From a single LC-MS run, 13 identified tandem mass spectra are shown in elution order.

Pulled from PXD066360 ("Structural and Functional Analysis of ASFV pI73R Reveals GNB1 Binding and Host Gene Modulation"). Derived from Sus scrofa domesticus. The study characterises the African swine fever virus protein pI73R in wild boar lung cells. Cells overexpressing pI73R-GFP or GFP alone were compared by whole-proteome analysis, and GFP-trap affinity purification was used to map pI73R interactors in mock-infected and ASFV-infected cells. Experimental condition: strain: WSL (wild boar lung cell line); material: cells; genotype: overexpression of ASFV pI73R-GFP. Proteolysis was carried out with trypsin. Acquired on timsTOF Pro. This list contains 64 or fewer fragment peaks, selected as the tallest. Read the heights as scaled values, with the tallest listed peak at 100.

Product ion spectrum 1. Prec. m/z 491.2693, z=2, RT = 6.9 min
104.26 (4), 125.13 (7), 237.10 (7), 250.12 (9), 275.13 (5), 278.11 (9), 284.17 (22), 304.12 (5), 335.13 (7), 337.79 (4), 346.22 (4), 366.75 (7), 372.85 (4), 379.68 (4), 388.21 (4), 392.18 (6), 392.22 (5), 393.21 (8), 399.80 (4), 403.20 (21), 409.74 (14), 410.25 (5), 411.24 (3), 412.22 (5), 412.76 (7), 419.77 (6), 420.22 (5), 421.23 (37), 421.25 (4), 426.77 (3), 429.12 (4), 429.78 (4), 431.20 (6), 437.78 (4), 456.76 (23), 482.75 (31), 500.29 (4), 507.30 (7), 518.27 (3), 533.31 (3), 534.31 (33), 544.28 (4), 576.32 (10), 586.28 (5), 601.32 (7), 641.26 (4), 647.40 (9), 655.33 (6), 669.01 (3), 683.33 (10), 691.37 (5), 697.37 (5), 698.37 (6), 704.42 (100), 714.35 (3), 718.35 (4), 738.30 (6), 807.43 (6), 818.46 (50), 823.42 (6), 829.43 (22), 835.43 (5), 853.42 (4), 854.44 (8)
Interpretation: YNGLIHHK 99%
Fragment ions: y6 (704.42), y7 (818.46), y3 (421.23), y4 (534.31), p-NH3++ (482.75), y2 (284.17), y7++ (409.74), y5 (647.40), a2 (250.12), b2 (278.11), b3 (335.13), b4-NH3 (431.20), internal-HH (275.13), b5-NH3 (544.28), internal-IHH (388.21), internal-GLIH (421.25)

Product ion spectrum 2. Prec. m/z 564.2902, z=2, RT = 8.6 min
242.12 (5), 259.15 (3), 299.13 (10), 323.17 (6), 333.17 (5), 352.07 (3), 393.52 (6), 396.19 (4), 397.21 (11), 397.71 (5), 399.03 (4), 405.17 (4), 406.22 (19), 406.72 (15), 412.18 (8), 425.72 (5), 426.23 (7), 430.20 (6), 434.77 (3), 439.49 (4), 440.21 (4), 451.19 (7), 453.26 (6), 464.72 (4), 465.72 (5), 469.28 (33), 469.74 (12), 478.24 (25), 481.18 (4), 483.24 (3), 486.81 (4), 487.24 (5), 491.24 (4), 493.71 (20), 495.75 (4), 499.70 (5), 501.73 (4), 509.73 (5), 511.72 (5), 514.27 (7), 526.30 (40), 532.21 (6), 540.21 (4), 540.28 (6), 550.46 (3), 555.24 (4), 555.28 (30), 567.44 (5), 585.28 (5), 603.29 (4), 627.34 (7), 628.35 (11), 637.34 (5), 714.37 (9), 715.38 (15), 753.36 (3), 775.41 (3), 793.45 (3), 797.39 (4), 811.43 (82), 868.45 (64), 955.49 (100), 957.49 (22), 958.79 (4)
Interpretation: TASGPSTGPPQK 99%
Fragment ions: y10 (955.49), y8 (811.43), y9 (868.45), y5 (526.30), y4 (469.28), p-H2O++ (555.28), y10++ (478.24), y8++ (406.22), y10-NH3++ (469.74), y8-H2O++ (397.21), b4-H2O (299.13), y7 (714.37), y6 (627.34), internal-PPQ (323.17), y9-H2O++ (425.72), b3-H2O (242.12), y8-NH3++ (397.71), b5-H2O (396.19), internal-PSTGP (440.21)

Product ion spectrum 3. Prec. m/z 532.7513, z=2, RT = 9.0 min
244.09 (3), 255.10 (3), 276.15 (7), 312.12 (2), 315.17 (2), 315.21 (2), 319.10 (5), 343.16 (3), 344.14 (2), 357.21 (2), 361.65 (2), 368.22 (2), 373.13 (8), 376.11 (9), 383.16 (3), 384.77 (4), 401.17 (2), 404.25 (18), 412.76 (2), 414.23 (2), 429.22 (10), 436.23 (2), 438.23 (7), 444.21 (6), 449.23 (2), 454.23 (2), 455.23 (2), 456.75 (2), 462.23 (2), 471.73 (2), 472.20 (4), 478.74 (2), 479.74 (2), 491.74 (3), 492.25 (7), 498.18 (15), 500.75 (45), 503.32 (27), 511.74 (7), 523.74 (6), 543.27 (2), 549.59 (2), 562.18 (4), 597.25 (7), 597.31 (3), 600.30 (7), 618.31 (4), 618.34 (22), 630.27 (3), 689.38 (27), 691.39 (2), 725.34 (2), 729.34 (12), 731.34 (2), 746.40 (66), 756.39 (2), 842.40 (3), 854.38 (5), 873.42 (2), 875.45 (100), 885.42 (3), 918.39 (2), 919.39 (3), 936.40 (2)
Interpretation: (ac)-M(ox)EGADVKEK 99%
Fragment ions: y8 (875.45), y7 (746.40), p-CH4SO++ (500.75), y6 (689.38), y4 (503.32), y5 (618.34), y3 (404.25), b5-CH4SO (498.18), y8-H2O++ (429.22), b3 (376.11), internal-EGAD (373.13), y2 (276.15), y8++ (438.23), b6-CH4SO (597.25), p-H2O++ (523.74), b8-CH4SO (854.38), b2 (319.10), b5 (562.18), b2-CH4SO (255.10), internal-GADV (343.16), b4-CH4SO (383.16), internal-GAD (244.09), b3-CH4SO (312.12), b8 (918.39), internal-VKE (357.21), b7-CH4SO (725.34)

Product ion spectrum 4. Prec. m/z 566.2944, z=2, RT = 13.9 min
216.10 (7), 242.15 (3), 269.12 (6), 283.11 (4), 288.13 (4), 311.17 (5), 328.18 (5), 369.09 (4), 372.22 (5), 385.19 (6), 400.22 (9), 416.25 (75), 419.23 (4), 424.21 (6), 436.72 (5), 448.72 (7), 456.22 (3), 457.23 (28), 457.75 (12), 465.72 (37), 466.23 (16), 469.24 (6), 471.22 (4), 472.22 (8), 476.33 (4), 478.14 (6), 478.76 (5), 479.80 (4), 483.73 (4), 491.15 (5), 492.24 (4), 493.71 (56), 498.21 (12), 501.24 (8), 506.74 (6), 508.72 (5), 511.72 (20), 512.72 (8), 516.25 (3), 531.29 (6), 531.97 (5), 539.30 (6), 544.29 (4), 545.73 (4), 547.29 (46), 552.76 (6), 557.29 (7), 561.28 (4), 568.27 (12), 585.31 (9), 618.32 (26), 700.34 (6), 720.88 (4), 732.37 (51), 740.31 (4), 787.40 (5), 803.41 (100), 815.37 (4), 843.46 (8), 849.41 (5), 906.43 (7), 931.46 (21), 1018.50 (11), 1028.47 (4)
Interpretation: LSQANAMPATK 99%
Fragment ions: y8 (803.41), y4 (416.25), y7 (732.37), y5 (547.29), y9-H2O++ (457.23), y6 (618.32), y9 (931.46), y9++ (466.23), b6-NH3 (568.27), y10 (1018.50), b4 (400.22), b6 (585.31), y10-NH3++ (501.24), p-H2O++ (557.29), b3-H2O (311.17), a4 (372.22)

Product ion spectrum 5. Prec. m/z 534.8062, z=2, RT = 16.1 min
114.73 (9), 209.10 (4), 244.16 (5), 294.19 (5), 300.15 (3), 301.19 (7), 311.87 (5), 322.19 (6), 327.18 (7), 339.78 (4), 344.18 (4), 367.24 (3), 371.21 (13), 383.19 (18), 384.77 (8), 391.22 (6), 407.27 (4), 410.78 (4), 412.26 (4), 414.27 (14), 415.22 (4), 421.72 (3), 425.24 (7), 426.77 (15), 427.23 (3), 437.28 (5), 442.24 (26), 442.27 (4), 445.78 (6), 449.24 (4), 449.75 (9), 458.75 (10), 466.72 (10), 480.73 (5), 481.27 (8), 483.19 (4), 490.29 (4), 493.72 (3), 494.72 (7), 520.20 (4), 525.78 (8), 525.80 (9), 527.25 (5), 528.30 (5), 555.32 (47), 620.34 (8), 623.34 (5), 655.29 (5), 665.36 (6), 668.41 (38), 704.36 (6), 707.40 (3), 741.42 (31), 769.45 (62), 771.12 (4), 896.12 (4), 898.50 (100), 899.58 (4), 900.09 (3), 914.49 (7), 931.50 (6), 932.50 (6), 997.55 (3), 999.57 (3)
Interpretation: AVETLLAHSK 99%
Fragment ions: y8 (898.50), y7 (769.45), y5 (555.32), y6 (668.41), y4 (442.24), b4-H2O (383.19), y3 (371.21), p-H2O++ (525.80), y8++ (449.75), internal-LAH (322.19), internal-ETL (344.18), internal-AH (209.10), b3 (300.15), y9 (997.55)

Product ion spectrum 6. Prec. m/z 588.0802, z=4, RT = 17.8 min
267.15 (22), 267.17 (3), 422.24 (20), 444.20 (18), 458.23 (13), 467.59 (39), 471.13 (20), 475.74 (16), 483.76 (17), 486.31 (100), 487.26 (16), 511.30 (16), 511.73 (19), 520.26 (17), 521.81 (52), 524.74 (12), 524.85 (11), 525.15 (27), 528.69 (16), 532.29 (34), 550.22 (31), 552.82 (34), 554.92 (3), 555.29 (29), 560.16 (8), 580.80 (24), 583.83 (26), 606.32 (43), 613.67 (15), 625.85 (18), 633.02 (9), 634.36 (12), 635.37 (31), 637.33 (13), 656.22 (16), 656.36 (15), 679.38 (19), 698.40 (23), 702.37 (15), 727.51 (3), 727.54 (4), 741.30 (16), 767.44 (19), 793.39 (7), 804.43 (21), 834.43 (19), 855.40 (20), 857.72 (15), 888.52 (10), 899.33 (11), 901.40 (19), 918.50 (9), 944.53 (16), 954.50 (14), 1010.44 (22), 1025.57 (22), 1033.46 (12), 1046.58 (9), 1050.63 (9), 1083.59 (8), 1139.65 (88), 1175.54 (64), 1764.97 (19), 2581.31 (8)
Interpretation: (pyro)-QSIAKPATSSKQPVGSGQKPLTR 90%
Fragment ions: y4 (486.31), y11 (1139.65), y10++ (521.81), p-NH3++++ (583.83), y13++ (698.40), y10-NH3 (1025.57), b17++ (804.43), b7 (679.38), y12-NH3++ (625.85), b5 (511.30), y18+++ (613.67), y19+++ (656.36), b10 (954.50), y12++ (634.36), y7+++ (267.17)

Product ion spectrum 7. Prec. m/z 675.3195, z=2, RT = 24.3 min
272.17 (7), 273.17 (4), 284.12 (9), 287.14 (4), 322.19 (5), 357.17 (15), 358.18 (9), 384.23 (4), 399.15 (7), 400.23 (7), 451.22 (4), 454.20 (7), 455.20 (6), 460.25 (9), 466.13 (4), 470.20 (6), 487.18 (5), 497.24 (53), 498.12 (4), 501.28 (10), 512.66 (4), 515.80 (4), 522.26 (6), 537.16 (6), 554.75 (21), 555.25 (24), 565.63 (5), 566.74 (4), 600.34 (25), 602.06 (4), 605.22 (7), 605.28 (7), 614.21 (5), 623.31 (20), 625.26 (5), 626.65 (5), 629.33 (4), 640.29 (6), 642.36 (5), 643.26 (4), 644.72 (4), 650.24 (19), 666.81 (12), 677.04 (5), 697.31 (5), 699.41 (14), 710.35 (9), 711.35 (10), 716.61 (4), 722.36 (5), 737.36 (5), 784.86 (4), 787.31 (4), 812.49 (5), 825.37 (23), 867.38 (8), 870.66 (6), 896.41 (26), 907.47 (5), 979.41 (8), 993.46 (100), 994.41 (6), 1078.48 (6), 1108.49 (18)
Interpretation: AAVDPADSTAEFR 99%
Fragment ions: y9 (993.46), y9++ (497.24), y8 (896.41), y10++ isotope (555.25), y7 (825.37), y10++ (554.75), y5 (623.31), y10 (1108.49), b4 (357.17), p-NH3++ (666.81), internal-DPA (284.12), y6 (710.35), internal-DPAD (399.15), y4 (522.26), b7 (640.29), y2 (322.19)

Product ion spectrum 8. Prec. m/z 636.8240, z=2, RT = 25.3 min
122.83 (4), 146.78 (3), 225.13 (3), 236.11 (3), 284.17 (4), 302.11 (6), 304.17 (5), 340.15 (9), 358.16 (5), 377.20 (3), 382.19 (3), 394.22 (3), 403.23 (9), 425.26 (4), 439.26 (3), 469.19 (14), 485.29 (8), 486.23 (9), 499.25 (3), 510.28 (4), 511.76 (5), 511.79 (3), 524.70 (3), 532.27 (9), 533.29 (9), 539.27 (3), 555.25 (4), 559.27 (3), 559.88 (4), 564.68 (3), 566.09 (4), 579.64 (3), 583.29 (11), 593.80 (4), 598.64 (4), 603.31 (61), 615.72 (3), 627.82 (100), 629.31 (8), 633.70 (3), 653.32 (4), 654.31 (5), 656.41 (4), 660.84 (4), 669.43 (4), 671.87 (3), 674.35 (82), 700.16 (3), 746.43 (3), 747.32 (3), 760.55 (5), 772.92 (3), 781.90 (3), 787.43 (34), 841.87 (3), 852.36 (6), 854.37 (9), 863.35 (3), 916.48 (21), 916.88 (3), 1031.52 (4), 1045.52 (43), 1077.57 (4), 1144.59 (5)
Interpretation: QVEELAAEVER 99%
Fragment ions: p-H2O++ (627.82), y6 (674.35), y5 (603.31), y9 (1045.52), y7 (787.43), y8 (916.48), b4-NH3 (469.19), y3 (403.23), b4 (486.23), y4 (532.27), b3-NH3 (340.15), internal-VEE (358.16), y10 (1144.59), b6-NH3 (653.32), y7++ (394.22)

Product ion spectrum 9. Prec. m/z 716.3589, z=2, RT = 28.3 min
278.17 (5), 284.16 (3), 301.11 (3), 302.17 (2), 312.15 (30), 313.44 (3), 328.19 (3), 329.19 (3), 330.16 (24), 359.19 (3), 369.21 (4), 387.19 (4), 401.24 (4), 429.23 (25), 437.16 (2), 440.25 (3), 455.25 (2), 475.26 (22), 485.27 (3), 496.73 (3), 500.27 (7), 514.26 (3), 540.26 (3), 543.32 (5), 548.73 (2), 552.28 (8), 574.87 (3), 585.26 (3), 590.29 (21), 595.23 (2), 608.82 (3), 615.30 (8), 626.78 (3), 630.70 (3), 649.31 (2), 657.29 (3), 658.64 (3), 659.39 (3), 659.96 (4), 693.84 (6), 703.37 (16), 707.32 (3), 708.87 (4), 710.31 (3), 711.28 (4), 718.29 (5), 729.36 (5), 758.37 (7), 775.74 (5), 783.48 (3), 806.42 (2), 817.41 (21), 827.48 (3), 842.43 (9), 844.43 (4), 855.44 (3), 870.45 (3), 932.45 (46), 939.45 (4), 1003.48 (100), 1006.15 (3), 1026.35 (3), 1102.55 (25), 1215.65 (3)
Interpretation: DTLVADNLDQATR 99%
Fragment ions: y9 (1003.48), y8 (932.45), b3-H2O (312.15), y10 (1102.55), b4 (429.23), b3 (330.16), y4 (475.26), y5 (590.29), y7 (817.41), y6 (703.37), b8 (842.43), b6 (615.30), b5 (500.27), b9-H2O (939.45), y3-H2O (329.19), internal-ADN (301.11), y11 (1215.65), a3 (302.17)

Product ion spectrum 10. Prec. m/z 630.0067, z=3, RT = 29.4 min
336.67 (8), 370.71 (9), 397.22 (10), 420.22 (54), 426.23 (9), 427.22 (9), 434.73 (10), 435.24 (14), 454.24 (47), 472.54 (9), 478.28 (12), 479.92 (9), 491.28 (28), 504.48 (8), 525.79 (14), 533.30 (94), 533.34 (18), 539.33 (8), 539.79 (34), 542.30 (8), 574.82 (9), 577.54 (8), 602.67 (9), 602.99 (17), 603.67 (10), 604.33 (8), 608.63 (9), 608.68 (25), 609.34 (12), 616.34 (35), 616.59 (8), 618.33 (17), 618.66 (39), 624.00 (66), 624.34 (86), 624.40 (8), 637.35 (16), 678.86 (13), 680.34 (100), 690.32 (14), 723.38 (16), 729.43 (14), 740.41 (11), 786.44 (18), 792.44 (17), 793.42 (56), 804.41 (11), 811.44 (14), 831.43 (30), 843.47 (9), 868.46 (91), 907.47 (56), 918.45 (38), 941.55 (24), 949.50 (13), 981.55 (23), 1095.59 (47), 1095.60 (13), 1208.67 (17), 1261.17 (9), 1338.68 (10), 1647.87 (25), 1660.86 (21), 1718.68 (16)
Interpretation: QISRPSAAGINLM(ox)IGSTR 90%
Fragment ions: y6 (680.34), y5 (533.30), b9 (868.46), p-NH3+++ (624.34), p-H2O+++ (624.00), y8 (907.47), y7 (793.42), y4 (420.22), b11 (1095.59), y8++ (454.24), y6-CH4SO (616.34), b11-NH3++ (539.79), b10++ (491.28), p-CH4SO+++ (608.68), b10 (981.55), b12 (1208.67), b7-NH3 (723.38), b8 (811.44), y7-CH4SO (729.43), b7 (740.41), b9++ (434.73), b13-NH3 (1338.68), y7++ (397.22), b9-NH3++ (426.23), b7++ (370.71), y8-CH4SO (843.47)

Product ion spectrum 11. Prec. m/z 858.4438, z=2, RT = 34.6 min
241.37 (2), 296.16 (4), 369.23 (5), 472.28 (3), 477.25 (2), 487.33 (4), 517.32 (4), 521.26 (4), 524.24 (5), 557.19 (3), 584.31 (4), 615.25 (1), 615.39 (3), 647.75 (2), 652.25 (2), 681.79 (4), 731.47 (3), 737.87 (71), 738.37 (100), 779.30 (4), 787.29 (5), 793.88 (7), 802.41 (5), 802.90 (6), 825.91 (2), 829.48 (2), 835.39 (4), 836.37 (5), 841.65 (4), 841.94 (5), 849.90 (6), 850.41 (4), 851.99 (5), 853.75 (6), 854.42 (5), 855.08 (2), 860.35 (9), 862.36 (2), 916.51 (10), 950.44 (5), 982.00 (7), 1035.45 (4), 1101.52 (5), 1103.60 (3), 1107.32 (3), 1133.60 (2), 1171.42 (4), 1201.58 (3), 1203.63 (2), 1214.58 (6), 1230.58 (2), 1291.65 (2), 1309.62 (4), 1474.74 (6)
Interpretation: LQPSSASESVDQLLNK 90%
Fragment ions: y14++ isotope (738.37), y14++ (737.87), y8 (916.51), y14 (1474.74), b11 (1101.52), y4 (487.33), b6 (584.31), y5 (615.39), y11 (1203.63), y7 (829.48)

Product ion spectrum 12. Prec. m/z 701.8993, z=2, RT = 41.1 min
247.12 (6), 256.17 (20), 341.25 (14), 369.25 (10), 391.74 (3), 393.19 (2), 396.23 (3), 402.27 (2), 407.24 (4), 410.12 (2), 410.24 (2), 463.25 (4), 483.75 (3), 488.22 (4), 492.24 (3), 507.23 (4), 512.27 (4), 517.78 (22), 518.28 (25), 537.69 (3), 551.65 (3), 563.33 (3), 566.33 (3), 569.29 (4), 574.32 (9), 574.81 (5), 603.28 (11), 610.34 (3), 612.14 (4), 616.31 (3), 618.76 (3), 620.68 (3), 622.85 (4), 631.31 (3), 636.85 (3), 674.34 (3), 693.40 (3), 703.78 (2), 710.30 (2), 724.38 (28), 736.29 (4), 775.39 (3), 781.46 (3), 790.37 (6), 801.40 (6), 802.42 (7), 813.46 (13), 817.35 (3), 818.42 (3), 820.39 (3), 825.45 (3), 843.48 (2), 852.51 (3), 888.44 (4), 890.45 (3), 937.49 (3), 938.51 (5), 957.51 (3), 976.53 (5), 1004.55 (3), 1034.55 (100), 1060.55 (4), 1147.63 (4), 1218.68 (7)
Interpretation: LAALPNVYEVVSK 90%
Fragment ions: y9 (1034.55), y6 (724.38), y9++ isotope (518.28), y9++ (517.78), b3 (256.17), a4 (341.25), internal-PNVYE (603.28), b4 (369.25), y10++ (574.32), y11 (1218.68), y10 (1147.63), y12-NH3++ (636.85), b8-NH3 (825.45), internal-ALPN (396.23), y8 (937.49)

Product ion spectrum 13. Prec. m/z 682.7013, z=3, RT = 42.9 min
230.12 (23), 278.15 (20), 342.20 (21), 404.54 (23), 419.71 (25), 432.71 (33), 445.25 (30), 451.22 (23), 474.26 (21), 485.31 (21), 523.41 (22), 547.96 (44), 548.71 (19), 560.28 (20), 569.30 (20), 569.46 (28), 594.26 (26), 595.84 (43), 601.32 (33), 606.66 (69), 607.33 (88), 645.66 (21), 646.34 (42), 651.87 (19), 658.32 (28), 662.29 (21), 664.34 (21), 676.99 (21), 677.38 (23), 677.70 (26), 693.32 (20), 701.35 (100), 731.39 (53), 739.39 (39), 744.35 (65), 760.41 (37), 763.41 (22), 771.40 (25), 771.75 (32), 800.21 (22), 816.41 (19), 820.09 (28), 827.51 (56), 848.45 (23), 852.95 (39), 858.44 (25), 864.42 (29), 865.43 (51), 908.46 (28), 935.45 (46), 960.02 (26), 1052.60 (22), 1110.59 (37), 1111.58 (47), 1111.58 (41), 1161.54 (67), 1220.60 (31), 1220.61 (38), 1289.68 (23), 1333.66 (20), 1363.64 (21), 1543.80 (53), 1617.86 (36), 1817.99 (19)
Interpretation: IDISGVKIPEHLTDAYFK 90%
Fragment ions: y6 (744.35), y12++ (731.39), y15++ (852.95), y14 (1617.86), y10 (1220.60), b10 (1052.60), b3 (342.20), y16 (1817.99), b12++ (651.87)
Probable co-eluting peptide: RHPYFYAPELLYYANK (3+, m/z 682.34): y5 (658.32), b5 (701.35), y6 (771.40), b6 (864.42), y9 (1110.59)